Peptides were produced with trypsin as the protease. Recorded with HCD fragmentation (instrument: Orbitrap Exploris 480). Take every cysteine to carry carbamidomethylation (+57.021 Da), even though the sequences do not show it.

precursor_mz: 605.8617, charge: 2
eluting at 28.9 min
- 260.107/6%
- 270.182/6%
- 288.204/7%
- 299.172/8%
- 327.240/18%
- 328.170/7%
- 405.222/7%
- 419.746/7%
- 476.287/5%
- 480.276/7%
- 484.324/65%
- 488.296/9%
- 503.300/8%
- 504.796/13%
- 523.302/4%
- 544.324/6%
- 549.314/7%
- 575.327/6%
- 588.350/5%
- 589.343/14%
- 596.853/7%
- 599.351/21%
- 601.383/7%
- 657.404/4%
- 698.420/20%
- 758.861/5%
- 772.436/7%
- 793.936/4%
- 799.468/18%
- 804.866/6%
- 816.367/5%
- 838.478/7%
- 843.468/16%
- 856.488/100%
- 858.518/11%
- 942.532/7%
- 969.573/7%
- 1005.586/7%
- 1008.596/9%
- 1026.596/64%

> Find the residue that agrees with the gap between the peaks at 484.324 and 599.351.
Gap of 115.027 observed, consistent with residue mass 115.027 for aspartate (D).

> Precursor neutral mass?
1209.709 Da, the result of (m/z minus 1.00728) times 2.

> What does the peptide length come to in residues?
It has 12 residues.

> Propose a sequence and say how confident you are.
{"AIGLGTVDPVLR": "almost certain"}

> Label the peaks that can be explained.
856.488 y8 | 484.324 y4 | 1026.596 y10 | 599.351 y5 | 698.420 y6 | 799.468 y7 | 504.796 y10-H2O++ | 838.478 y8-H2O | 596.853 parent-H2O++ | 419.746 y8-H2O++ | 969.573 y9 | 288.204 y2 | 476.287 y9-H2O++

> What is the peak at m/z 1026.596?
m/z: 1026.596 | Ion: y10 | Description: the last 10 residues (GLGTVDPVLR), charge 1+

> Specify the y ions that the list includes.
y2, y4, y5, y6, y7, y8, y9 and y10.

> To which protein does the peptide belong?
GDP-4-dehydro-6-deoxy-D-mannose reductase (rmd, Q1D1J5), residues 188 to 199.

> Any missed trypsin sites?
Count: 0.